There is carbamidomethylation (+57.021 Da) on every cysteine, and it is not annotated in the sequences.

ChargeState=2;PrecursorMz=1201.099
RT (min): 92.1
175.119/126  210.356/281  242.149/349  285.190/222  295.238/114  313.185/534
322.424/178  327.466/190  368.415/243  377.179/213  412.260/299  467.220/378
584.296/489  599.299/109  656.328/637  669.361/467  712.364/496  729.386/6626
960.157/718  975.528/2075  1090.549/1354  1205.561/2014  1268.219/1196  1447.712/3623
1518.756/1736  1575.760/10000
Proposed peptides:
  VAAAVGDLEGAELDDFVPALASDR (confidence 99%)
Modifications: none; Formula: C104H165N27O38; Calculated monoisotopic mass: 2400.1809 Da; Share of listed intensity explained: 87%; Bonds covered: 13 of 23; From protein: 30S ribosomal protein 3, chloroplastic (CHLRE_02g083950v5, A8I8A3)
Ions assigned: 175.12 -> y(1); 242.15 -> b(3); 285.19 -> a(4); 313.19 -> b(4); 377.18 -> y(3); 412.26 -> b(5); 584.30 -> b(7); 712.36 -> y(7)-NH3; 729.39 -> y(7); 975.53 -> y(9); 1090.55 -> y(10); 1205.56 -> y(11); 1447.71 -> y(13); 1518.76 -> y(14); 1575.76 -> y(15)

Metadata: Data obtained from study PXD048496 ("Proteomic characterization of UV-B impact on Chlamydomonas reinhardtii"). The sample originates from Chlamydomonas reinhardtii. Conditions of this sample: material: cells, membrane-enriched pellet; treatment: UV-B; time: 16 h; medium: High Salt Medium. Proteins were digested with trypsin. The instrument used was Q Exactive HF.